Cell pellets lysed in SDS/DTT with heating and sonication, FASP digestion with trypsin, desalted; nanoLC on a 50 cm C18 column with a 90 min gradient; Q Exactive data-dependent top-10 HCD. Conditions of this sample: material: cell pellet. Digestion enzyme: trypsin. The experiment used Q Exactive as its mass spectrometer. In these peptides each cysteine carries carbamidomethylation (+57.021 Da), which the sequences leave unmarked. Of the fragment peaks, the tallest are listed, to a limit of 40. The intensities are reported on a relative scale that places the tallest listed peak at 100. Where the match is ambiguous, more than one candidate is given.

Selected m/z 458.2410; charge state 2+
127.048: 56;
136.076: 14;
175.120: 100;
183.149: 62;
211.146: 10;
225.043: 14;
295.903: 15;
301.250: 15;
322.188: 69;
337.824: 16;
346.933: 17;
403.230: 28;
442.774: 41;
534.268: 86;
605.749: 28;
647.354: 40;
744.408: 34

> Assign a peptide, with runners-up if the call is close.
GNPLMIDR [0.99]

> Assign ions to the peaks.
y(1): 175.120
int. PL-CO: 183.149
int. PL: 211.146
y(3): 403.230
y(4): 534.268
y(5): 647.354
y(6): 744.408

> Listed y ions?
y1, y3, y4, y5 and y6.

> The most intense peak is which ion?
Identity of m/z 175.120: y(1) - the last residue (R), charge 1+.